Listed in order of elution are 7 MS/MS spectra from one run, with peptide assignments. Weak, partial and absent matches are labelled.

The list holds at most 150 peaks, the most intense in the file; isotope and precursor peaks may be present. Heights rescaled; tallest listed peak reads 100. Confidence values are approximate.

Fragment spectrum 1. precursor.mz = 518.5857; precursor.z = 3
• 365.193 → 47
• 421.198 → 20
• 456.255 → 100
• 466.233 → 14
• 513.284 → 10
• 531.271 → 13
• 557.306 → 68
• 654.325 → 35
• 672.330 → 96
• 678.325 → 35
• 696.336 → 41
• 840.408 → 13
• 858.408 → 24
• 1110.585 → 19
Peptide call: NHITTEWDTPRPS [99%]
Peak identities:
365.193	b3
421.198	y7-NH3++
456.255	y4
557.306	y5
654.325	y6-H2O
672.330	y6
678.325	b6-H2O
696.336	b6
840.408	y7-H2O
858.408	y7

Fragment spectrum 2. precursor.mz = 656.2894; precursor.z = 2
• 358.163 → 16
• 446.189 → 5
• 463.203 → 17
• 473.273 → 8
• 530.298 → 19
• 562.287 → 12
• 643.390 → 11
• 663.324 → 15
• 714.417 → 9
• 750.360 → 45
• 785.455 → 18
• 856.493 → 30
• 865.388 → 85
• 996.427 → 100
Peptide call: DSIMDSTVNC(cam)R(me) [85%] / something else [15%]
Peak identities:
446.189	y3-NH3
463.203	y3
562.287	y4
663.324	y5
750.360	y6
865.388	y7
996.427	y8

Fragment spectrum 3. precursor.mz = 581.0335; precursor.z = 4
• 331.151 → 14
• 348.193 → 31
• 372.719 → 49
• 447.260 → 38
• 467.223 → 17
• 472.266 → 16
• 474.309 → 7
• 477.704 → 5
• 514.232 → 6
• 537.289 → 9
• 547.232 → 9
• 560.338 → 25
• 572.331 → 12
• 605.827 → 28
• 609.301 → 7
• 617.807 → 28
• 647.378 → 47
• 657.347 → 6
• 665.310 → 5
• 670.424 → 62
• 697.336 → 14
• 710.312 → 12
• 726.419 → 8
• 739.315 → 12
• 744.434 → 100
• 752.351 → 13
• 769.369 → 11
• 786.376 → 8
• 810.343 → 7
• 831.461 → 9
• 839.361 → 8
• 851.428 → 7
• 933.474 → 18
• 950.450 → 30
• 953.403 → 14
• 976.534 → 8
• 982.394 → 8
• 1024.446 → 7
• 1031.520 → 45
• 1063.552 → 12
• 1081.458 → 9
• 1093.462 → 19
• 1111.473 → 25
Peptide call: VDPFLNENASPPNASPSIVNSK, carrying an aluminium ion in place of three protons (+23.958 Da) at an undetermined site [90%]
Peak identities:
348.193	y3
372.719	y7++
447.260	y4
560.338	y5
605.827	y12++
647.378	y6
710.312	b6
726.419	y7-H2O
744.434	y7
831.461	y8
839.361	b7
953.403	b8
1024.446	b9
1093.462	b10-H2O
1111.473	b10

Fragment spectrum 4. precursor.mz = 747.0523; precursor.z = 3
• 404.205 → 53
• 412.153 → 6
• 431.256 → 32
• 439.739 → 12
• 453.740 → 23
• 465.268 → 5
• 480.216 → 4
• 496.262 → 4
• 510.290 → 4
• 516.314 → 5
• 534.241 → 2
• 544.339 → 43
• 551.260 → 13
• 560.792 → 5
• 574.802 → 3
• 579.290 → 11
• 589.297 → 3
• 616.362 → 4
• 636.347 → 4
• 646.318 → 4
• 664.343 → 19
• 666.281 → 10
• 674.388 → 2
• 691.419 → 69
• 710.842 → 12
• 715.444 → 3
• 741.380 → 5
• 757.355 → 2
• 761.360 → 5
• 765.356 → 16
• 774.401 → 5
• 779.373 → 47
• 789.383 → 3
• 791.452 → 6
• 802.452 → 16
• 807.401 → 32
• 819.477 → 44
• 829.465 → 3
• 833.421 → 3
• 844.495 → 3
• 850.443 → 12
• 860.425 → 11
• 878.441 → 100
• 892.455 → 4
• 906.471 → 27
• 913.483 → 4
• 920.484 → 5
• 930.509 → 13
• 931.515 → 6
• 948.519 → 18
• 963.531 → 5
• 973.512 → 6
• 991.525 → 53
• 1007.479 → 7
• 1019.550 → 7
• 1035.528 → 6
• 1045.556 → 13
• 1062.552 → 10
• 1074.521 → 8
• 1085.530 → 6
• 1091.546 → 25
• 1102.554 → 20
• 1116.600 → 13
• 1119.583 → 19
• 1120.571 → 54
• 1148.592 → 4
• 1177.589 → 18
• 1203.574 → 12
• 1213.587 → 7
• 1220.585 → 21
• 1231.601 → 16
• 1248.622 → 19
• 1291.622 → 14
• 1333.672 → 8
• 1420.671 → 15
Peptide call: unidentified

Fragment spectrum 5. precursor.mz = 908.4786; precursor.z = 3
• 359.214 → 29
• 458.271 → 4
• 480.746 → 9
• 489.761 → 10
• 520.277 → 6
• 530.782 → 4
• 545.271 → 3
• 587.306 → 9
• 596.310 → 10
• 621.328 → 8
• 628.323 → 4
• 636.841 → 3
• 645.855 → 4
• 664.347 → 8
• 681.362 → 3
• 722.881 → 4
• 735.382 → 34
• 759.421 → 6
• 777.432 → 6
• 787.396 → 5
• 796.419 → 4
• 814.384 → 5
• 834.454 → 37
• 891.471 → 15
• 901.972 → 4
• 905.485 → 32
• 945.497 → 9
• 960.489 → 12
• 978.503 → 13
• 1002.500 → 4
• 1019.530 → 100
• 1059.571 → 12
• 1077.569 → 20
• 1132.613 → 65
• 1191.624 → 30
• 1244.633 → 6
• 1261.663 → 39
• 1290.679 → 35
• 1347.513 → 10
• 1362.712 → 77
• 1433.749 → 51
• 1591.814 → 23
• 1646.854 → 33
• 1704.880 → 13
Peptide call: THAPLGSLNSVGGVATEINAVNYVSPR [99%]
Peak identities:
458.271	y4
480.746	b10-H2O++
489.761	b10++
530.782	b11-NH3++
587.306	b13-H2O++
596.310	b13++
621.328	y5
636.841	b14-H2O++
645.855	b14++
664.347	b7
681.362	b15++
722.881	b16-H2O++
735.382	y6
759.421	b8-H2O
777.432	b8
787.396	b17-H2O++
796.419	b17++
834.454	y7
891.471	b9
905.485	y8
945.497	b20++
960.489	b10-H2O
978.503	b10
1002.500	y9-NH3
1019.530	y9
1059.571	b11-H2O
1077.569	b11
1132.613	y10
1191.624	b13
1244.633	y11-NH3
1261.663	y11
1290.679	b14
1362.712	y12
1433.749	y13
1591.814	b17
1646.854	y16
1704.880	b18

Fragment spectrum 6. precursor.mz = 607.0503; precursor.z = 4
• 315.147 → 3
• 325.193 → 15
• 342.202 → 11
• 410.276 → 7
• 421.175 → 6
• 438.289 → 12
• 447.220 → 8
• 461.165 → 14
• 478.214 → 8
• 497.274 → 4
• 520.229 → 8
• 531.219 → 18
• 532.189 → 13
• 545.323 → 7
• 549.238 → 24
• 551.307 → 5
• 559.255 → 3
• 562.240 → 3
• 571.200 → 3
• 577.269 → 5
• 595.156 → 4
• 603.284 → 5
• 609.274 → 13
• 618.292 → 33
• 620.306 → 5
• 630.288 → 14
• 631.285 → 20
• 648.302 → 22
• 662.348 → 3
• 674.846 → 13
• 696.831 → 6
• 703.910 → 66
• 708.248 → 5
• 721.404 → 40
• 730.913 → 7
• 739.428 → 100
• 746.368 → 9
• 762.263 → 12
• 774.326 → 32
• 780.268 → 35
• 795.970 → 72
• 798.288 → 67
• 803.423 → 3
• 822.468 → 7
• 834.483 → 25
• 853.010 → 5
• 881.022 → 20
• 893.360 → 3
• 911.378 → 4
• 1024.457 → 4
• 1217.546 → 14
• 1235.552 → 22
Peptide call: QYADAVIEVLPTTLIPDDNEGK + an aluminium ion in place of three protons (+23.958 Da) (site open) [40%] / something else [60%]
Peak identities:
342.202	int(VIE)
421.175	int(YADA)
447.220	y4
461.165	b4-NH3
531.219	b5-H2O
549.238	b5
562.240	y5
595.156	int(PD(al)DNE)
620.306	a6
630.288	b6-H2O
631.285	b6-NH3
648.302	b6
780.268	y7-H2O
798.288	y7
893.360	y8-H2O
911.378	y8
1024.457	y9

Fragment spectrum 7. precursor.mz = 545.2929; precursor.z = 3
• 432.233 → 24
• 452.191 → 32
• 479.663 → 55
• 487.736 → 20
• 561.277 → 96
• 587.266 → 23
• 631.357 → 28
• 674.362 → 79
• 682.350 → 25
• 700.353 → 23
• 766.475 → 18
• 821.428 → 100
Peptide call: LTEENLLFLEAWR [99%]
Peak identities:
432.233	y3
561.277	y4
587.266	b5
674.362	y5
700.353	b6
821.428	y6

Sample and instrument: The sample is from Arabidopsis thaliana. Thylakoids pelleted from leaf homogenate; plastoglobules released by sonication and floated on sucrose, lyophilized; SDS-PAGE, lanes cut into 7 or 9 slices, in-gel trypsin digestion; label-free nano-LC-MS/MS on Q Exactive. Conditions of this sample: strain: Col-0; time: 2.5 weeks growth; medium: soil, 16 hour photoperiod. Digestion enzyme: trypsin. Run on Q Exactive.